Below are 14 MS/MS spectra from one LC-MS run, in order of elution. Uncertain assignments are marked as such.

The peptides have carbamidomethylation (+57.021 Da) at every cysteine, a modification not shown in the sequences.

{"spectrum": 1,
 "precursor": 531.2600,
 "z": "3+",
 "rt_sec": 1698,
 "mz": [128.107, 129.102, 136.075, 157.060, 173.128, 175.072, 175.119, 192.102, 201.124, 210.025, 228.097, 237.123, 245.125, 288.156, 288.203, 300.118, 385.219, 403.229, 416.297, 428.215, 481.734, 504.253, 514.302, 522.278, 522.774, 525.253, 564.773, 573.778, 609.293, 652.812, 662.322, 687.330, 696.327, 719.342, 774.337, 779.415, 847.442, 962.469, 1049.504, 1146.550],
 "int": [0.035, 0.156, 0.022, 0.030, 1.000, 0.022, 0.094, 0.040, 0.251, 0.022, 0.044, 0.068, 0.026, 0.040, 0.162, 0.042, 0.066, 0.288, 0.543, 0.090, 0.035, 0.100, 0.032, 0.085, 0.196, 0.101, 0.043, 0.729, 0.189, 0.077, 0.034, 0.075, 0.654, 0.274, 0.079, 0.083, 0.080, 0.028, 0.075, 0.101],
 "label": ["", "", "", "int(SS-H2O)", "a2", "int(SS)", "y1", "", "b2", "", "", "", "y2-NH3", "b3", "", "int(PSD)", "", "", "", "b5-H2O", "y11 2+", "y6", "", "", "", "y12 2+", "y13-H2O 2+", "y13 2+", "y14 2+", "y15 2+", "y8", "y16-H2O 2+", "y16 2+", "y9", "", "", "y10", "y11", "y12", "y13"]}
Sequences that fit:
1. SISSAPSDKGSAGGAGSR: almost certain, 99%

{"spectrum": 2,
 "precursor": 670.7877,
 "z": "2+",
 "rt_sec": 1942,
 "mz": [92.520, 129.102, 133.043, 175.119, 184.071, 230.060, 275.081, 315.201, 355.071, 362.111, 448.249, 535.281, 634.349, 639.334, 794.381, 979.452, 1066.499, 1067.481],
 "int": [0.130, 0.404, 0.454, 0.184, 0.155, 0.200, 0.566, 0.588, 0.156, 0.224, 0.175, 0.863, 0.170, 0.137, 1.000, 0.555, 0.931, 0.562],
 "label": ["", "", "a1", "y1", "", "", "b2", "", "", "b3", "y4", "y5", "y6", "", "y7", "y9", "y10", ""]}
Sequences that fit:
1. CNSGQCVSSSVR: almost certain, 99%

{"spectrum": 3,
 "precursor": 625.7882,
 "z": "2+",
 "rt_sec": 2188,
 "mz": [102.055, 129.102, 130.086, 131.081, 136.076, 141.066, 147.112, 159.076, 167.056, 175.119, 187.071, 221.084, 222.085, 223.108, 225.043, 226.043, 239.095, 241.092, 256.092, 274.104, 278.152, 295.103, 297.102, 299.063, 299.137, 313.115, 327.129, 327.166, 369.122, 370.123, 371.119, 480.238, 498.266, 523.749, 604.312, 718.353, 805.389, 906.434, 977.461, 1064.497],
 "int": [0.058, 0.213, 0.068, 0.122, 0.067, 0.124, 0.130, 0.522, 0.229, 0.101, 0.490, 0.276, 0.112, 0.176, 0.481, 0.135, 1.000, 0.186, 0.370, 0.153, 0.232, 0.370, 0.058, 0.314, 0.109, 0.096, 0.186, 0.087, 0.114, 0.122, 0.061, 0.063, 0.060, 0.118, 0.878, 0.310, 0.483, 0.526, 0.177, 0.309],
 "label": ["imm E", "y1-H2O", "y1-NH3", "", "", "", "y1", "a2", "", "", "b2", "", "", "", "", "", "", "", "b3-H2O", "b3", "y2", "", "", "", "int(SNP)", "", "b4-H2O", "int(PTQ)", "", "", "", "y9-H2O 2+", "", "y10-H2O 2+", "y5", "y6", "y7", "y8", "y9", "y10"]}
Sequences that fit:
1. GESATSNPTQMK: almost certain, 99%

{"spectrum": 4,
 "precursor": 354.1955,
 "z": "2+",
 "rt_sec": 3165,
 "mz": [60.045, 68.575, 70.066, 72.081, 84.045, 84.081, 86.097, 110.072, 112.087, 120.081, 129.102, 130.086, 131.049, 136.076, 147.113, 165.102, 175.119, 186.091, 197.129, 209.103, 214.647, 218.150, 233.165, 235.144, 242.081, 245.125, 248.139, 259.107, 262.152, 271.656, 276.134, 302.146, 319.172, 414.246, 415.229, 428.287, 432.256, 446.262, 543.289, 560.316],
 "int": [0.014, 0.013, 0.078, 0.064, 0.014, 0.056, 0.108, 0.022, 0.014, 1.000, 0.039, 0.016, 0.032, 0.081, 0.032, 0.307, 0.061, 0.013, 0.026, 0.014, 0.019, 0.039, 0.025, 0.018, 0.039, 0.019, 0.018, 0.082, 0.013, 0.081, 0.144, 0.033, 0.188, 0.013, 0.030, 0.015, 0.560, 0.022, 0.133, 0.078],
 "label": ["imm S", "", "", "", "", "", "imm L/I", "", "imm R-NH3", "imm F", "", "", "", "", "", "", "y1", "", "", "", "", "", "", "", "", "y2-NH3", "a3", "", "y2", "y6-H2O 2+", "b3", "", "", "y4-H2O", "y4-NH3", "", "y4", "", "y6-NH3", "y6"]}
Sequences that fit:
1. FGAGLSR: more likely than not, 75%
2. FGALGSR: less likely, 10%
The peaks leave doubt about the order of one residue pair.

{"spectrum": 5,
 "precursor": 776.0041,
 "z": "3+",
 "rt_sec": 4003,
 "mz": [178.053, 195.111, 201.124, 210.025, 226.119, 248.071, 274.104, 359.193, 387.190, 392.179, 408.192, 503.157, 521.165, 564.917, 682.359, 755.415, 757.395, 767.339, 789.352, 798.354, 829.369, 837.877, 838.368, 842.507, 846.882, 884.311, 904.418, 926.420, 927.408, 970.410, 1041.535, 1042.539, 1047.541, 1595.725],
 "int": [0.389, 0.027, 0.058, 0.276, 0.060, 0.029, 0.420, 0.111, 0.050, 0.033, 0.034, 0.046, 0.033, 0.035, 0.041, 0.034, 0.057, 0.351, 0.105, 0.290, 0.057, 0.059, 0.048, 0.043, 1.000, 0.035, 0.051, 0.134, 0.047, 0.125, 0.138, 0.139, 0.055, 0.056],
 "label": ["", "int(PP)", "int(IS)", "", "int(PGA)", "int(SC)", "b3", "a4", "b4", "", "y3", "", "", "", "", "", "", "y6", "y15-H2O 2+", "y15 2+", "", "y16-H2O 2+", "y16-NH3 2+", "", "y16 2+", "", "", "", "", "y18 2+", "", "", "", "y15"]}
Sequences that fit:
1. TGDISCPPGASGNHAHPFDCTK: highly likely, 90%

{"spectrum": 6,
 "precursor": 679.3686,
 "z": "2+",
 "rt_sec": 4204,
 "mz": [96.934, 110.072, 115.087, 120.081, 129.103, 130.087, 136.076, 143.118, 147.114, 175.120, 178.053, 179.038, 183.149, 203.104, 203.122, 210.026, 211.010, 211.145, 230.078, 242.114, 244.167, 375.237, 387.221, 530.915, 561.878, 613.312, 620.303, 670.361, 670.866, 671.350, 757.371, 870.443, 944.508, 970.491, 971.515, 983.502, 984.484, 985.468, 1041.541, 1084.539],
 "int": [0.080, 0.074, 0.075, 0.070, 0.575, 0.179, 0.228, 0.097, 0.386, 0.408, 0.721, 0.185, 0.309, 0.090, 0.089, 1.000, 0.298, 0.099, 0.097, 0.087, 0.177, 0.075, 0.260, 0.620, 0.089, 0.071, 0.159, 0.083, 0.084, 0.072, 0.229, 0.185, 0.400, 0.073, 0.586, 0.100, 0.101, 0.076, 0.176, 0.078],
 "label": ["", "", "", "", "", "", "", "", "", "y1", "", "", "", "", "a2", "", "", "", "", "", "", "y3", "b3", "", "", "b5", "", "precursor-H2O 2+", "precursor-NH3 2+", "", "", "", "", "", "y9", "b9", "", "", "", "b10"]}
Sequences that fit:
1. VMRPEAIGETVR: highly likely, 90%

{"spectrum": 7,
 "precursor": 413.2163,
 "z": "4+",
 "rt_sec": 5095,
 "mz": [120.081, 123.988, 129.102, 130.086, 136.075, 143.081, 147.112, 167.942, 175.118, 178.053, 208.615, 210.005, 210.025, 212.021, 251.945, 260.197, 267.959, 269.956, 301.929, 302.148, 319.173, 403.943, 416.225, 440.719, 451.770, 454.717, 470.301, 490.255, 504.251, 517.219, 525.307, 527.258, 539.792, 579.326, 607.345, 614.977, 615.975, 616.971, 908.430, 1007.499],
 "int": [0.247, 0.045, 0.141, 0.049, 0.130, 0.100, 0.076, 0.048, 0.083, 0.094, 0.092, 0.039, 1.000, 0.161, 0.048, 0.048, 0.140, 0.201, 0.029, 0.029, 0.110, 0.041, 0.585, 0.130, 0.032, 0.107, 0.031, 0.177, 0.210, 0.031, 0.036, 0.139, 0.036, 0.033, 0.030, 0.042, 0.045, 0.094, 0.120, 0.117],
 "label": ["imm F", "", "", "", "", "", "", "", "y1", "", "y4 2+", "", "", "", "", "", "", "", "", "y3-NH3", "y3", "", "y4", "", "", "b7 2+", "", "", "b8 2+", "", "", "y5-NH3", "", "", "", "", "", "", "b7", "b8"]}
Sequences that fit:
1. KMREESFVVQPGSR: highly likely, 90%

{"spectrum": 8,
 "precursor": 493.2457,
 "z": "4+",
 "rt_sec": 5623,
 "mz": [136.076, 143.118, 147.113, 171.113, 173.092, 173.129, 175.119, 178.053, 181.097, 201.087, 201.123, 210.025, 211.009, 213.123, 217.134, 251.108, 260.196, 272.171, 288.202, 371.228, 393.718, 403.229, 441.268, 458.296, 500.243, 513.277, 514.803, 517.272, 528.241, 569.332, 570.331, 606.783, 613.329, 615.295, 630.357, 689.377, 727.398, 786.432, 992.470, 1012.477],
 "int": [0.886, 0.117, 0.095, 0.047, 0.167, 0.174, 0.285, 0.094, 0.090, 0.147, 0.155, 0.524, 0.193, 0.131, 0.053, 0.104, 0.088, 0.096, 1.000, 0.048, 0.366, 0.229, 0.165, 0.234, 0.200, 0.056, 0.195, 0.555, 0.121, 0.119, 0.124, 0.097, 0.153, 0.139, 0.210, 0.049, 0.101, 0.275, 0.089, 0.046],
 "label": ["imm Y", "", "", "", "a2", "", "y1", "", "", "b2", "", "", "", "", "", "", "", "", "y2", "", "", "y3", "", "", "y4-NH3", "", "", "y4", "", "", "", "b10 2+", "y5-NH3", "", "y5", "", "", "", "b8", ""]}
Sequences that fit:
1. AEKEKNEYYGQLNDLR: almost certain, 99%

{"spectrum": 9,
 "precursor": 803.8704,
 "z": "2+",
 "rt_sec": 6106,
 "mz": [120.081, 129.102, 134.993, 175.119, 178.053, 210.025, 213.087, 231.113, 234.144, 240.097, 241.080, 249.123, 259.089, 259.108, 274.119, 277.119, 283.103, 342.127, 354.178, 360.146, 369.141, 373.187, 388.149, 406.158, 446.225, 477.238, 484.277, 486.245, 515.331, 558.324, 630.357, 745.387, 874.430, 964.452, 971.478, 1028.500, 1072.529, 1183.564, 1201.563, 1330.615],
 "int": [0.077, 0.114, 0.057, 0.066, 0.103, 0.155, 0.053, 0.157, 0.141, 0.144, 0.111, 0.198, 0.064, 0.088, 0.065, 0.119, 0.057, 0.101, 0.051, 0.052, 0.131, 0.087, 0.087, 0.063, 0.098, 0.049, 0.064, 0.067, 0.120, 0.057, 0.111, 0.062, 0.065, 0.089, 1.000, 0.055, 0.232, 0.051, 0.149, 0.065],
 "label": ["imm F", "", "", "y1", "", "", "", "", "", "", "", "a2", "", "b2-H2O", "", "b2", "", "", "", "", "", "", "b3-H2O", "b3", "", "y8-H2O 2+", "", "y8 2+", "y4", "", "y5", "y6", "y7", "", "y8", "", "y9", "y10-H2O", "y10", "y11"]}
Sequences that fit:
1. EFEETPEDDLNLR: highly likely, 90%

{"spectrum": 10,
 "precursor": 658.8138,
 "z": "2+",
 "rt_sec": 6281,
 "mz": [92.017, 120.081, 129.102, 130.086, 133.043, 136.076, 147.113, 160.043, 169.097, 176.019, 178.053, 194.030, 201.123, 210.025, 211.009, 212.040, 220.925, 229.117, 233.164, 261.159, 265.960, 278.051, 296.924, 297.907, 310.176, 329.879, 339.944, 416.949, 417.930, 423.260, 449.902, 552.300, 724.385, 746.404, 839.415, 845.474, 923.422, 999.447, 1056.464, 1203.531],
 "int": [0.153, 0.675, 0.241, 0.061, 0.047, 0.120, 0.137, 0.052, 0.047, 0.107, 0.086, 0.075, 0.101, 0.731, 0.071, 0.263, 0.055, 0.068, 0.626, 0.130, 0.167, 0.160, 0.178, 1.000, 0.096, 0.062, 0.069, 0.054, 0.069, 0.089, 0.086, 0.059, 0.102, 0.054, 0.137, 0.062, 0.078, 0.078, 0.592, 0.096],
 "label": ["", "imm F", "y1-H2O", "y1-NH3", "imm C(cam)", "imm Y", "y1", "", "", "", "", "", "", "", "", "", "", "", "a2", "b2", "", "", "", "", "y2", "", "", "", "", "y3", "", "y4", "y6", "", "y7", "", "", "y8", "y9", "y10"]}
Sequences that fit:
1. LFGCDTAELYK: almost certain, 99%

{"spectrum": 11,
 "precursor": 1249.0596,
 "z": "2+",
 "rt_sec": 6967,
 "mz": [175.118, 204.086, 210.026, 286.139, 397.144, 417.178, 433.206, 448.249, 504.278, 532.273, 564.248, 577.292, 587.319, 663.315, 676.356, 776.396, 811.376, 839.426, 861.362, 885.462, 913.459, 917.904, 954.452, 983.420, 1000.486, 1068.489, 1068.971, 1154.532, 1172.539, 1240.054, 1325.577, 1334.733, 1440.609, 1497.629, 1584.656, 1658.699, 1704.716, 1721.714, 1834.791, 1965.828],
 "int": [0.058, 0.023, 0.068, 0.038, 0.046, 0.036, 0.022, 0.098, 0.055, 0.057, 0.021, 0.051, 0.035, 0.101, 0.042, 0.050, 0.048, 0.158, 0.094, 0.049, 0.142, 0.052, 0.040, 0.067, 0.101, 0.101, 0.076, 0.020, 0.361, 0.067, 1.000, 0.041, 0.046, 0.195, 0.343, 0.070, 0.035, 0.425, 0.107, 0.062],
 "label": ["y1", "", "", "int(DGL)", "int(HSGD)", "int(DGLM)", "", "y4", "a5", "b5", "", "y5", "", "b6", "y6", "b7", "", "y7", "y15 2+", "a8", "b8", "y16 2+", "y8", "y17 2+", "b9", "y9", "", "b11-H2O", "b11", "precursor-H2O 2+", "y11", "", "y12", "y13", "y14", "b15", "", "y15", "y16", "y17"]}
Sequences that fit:
1. FVDGLMIHSGDPCNDYVETATR: almost certain, 99%

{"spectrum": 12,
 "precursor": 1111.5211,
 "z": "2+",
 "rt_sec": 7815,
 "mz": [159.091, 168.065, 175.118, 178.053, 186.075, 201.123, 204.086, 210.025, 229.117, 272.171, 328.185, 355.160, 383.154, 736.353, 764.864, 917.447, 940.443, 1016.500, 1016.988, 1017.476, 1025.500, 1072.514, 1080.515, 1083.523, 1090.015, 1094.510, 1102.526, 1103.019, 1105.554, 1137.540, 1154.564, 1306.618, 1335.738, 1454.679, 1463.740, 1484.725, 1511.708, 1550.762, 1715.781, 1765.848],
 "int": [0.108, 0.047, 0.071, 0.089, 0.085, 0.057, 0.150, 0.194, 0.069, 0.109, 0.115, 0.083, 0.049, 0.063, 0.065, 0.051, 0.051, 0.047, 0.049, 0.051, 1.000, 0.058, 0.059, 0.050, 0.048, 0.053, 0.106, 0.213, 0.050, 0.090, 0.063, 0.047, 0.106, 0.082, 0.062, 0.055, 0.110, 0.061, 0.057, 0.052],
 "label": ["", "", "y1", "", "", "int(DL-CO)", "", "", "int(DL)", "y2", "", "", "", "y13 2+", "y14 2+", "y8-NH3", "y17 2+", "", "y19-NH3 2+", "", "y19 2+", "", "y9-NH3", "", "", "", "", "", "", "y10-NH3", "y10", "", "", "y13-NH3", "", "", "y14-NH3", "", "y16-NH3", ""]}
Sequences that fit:
1. GDLGFGFGPGYGYGYGQTRPR: highly likely, 90%

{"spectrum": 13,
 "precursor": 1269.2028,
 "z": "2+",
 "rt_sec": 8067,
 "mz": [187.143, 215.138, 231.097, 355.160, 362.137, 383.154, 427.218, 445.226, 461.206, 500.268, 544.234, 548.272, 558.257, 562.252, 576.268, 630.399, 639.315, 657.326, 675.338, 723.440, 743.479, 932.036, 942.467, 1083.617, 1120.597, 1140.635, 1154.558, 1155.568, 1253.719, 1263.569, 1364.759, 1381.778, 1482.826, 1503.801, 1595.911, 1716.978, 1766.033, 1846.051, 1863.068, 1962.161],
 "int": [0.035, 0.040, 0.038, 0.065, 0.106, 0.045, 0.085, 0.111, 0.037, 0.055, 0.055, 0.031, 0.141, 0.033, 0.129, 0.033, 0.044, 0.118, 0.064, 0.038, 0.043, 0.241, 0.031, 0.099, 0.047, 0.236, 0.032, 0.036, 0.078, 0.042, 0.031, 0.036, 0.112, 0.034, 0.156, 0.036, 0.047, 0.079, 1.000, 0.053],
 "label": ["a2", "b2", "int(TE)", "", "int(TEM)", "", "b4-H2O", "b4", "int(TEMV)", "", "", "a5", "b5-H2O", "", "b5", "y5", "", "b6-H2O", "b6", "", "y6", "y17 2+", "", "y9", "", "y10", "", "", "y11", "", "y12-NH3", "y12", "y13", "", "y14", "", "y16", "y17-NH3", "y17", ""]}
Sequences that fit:
1. TITEMVPGILTQLGPQDINQLKK: almost certain, 99%

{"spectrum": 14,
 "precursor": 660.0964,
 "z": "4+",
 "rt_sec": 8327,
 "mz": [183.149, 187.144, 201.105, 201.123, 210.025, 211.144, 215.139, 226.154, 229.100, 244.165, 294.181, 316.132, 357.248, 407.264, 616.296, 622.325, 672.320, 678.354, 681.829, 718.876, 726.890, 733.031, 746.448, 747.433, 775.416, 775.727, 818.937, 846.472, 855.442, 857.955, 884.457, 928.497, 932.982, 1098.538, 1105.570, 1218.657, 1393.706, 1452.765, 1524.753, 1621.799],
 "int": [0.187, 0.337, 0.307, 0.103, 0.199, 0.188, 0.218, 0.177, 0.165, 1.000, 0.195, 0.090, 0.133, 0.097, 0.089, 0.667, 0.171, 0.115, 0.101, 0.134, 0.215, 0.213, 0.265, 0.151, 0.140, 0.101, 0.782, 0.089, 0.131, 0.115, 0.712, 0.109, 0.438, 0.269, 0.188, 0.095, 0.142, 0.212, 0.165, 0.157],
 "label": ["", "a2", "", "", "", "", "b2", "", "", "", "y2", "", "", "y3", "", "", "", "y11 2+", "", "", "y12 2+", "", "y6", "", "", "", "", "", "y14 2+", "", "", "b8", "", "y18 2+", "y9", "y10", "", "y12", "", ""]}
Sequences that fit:
1. LTVKPCTQWAPHICQAPLEIFK: highly likely, 90%

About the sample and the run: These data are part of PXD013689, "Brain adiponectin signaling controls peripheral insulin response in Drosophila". Source species: Drosophila melanogaster. Co-immunoprecipitation mass spectrometry was used to find endogenous interactors of the Drosophila adiponectin receptor (AdipoR). Myc-tagged AdipoR was pulled down with anti-Myc beads from larvae that express it ubiquitously. Wild-type larvae and larvae expressing an unrelated Myc-tagged seven-pass membrane protein (Smo-myc) served as negative controls, and co-expression with human adiponectin served as a positive control, each in triplicate. Recorded for this sample: material: whole larvae lysate; extract: anti-Myc immunoprecipitation. Peptides were generated by digestion with trypsin. Analysis was carried out on Q Exactive.